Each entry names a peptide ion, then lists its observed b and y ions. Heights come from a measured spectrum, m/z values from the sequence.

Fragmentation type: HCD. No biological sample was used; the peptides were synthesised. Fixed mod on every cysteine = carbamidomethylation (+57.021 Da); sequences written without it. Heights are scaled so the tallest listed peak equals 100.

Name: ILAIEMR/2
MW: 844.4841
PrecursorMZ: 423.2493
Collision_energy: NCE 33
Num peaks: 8
175.119 19 y1
227.175 20 b2
298.213 3 b3
306.159 35 y2
435.202 10 y3
548.286 17 y4
619.323 100 y5
732.407 32 y6

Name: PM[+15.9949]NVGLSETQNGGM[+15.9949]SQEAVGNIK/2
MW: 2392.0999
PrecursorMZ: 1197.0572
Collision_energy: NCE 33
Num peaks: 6
245.095 73 b2
359.138 33 b3
431.261 100 y4
458.207 71 b4
601.367 25 y6
628.312 44 b6

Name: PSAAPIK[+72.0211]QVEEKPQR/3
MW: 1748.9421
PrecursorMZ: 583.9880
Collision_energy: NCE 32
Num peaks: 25
175.119 34 y1
185.092 19 b2
256.129 29 b3
264.666 7 y4²⁺
303.178 5 y2
400.230 49 y3
424.219 3 b5
443.243 25 y7²⁺
528.325 12 y4
657.368 11 y5
663.872 1 y10²⁺
712.399 100 y11²⁺
737.419 3 b7
747.917 28 y12²⁺
783.436 18 y13²⁺
786.410 30 y6
788.422 5 b14²⁺
826.952 35 y14²⁺
865.478 8 b8
885.479 25 y7
1013.537 19 y8
1213.654 19 y9
1222.631 2 b11
1326.738 6 y10
1423.790 4 y11

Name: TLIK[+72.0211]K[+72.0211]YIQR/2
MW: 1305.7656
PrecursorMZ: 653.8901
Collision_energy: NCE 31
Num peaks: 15
175.119 71 y1
215.139 95 b2
303.178 19 y2
328.223 3 b3
416.262 23 y3
446.263 1 b6²⁺
490.282 19 y6²⁺
528.339 11 b4
546.824 15 y7²⁺
579.325 36 y4
728.455 5 b5
779.441 60 y5
979.557 100 y6
1092.641 77 y7
1205.725 1 y8

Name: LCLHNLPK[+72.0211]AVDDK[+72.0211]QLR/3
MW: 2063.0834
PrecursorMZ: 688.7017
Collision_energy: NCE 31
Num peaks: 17
175.119 100 y1
288.203 14 y2
366.206 10 y5²⁺
416.262 23 y3
473.254 5 y7²⁺
524.784 13 b8²⁺
616.378 17 y4
657.357 38 y10²⁺
724.864 2 b12²⁺
731.405 37 y5
846.432 68 y6
848.445 2 b7
945.500 31 y7
976.007 4 y15²⁺
1016.537 41 y8
1216.653 3 y9
1313.706 5 y10

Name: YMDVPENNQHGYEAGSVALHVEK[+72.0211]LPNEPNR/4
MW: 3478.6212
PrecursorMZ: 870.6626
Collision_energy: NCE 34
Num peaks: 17
175.119 53 y1
295.111 33 b2
386.215 21 y3
410.138 100 b3
509.206 8 b4
702.865 24 y11²⁺
726.353 70 y6
751.382 15 y20³⁺
839.437 26 y7
952.005 9 y17²⁺
991.148 26 y26³⁺
1039.553 17 y8
1126.569 19 y20²⁺
1168.596 56 y9
1195.098 14 y21²⁺
1267.664 47 y10
1404.723 32 y11

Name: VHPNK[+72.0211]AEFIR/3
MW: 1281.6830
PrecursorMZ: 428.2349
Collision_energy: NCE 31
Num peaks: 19
175.119 38 y1
237.135 53 b2
288.203 22 y2
318.179 1 y5²⁺
324.677 47 b5²⁺
334.187 1 b3
360.195 4 b6²⁺
424.717 1 b7²⁺
435.271 67 y3
448.230 10 b4
523.785 7 y8²⁺
564.314 100 y4
635.351 28 y5
648.346 23 b5
719.383 10 b6
835.467 1 y6
848.426 4 b7
949.510 1 y7
995.495 1 b8

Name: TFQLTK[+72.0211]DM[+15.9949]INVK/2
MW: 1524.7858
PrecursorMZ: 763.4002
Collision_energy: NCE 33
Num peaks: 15
147.113 78 y1
246.181 25 y2
249.123 64 b2
360.224 25 y3
377.182 100 b3
396.219 13 b6²⁺
468.247 12 y7²⁺
473.308 17 y4
518.771 15 y8²⁺
620.344 17 y5
735.371 71 y6
791.430 16 b6
935.487 37 y7
1036.534 79 y8
1149.618 40 y9

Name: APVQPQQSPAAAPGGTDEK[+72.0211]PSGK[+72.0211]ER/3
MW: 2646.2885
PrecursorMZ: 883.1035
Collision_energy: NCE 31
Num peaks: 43
169.097 13 b2
175.119 9 y1
268.166 3 b3
304.162 7 y2
373.196 7 y6²⁺
396.224 13 b4
473.254 5 y7²⁺
493.277 1 b5
504.278 2 y3
537.775 1 y8²⁺
561.299 8 y4
595.288 3 y9²⁺
621.336 6 b6
648.331 6 y5
702.834 1 y12²⁺
745.384 100 y6
749.394 11 b7
751.360 71 y13²⁺
786.879 7 y14²⁺
822.397 5 y15²⁺
836.426 19 b8
906.442 1 y17²⁺
933.479 1 b9
945.500 17 y7
1004.516 7 b10
1074.543 15 y8
1075.553 25 b11
1146.590 29 b12
1172.574 1 b23²⁺
1189.570 9 y9
1190.572 5 y22²⁺
1290.617 4 y10
1300.664 1 b14
1347.639 4 y11
1357.686 1 b15
1404.660 7 y12
1458.734 1 b16
1501.713 31 y13
1572.750 3 y14
1573.760 1 b17
1643.787 1 y15
1702.803 1 b18
1902.919 1 b19

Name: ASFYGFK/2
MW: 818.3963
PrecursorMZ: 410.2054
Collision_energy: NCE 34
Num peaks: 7
147.113 100 y1
159.076 24 b2
294.181 44 y2
351.203 79 y3
514.266 84 y4
661.334 42 y5
748.366 33 y6

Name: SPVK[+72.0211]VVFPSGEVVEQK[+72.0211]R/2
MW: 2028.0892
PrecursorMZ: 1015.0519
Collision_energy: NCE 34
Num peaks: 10
175.119 100 y1
185.092 13 b2
284.160 16 b3
484.277 23 b4
583.345 10 b5
1016.537 13 y8
1103.569 11 y9
1200.622 44 y10
1347.690 22 y11
1446.759 37 y12

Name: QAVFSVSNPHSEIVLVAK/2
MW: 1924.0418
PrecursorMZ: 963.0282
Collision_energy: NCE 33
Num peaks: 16
147.113 48 y1
200.103 65 b2
218.150 52 y2
299.171 100 b3
317.218 36 y3
430.302 21 y4
529.371 13 y5
546.824 12 y10²⁺
771.497 10 y7
858.529 19 y8
930.468 14 b9
1092.641 41 y10
1293.716 41 y12
1392.785 18 y13
1479.817 24 y14
1626.885 18 y15